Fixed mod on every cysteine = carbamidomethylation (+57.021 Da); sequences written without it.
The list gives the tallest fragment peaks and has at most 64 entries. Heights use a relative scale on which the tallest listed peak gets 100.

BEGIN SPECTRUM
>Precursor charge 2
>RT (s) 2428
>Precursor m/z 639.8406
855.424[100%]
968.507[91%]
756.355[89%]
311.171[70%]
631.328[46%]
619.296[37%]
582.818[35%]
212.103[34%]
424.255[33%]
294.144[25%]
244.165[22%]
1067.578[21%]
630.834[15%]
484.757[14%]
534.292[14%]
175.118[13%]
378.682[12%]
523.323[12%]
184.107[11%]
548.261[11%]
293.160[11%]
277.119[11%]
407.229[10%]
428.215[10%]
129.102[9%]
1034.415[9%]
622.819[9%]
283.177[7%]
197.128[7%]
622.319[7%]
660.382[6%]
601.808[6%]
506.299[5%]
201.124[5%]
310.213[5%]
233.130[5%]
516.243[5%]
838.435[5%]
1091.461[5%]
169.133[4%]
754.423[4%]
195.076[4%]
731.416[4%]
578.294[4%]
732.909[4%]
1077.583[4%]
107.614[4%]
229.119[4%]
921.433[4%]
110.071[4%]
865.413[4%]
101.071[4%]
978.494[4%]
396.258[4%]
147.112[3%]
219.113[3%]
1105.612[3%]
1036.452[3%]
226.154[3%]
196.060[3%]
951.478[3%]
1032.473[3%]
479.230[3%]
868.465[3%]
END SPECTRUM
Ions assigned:
175.118  y1 +R
548.261  y4 +NCV
619.296  y5 +A
756.355  y6 +H
378.682  y6 2+
855.424  y7 +V
428.215  y7 2+
968.507  y8 +I
484.757  y8 2+
1067.578  y9 +V
534.292  y9 2+
582.818  y10 2+ +P
212.103  b2 +NP
311.171  b3 +V
424.255  b4 +I
523.323  b5 +V
660.382  b6 +H
731.416  b7 +A
951.478  y8-NH3
195.076  b2-NH3
293.160  b3-H2O
294.144  b3-NH3
407.229  b4-NH3
506.299  b5-NH3
184.107  a2
283.177  a3
396.258  a4
630.834  parent-H2O 2+
631.328  parent-NH3 2+
169.133  int(PV-CO)
197.128  int(PV)
310.213  int(PVI)
110.071  imm. H
Best hit: NPVIVHANCVR
Probability correct: 99%
Other candidates: none found
Matched intensity: 82%
Backbone bonds with an ion: 8 of 10
Measured neutral mass: 1277.667 Da
Stretches of unproven order: N8-V10

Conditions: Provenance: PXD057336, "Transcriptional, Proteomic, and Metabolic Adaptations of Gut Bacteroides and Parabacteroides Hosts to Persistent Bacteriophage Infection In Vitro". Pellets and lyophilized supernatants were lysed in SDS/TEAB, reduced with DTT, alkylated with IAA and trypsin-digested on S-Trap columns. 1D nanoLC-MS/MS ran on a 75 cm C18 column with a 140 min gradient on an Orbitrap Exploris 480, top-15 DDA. The digest was prepared with trypsin. Spectra were acquired by HCD fragmentation; the instrument was Orbitrap Exploris 480.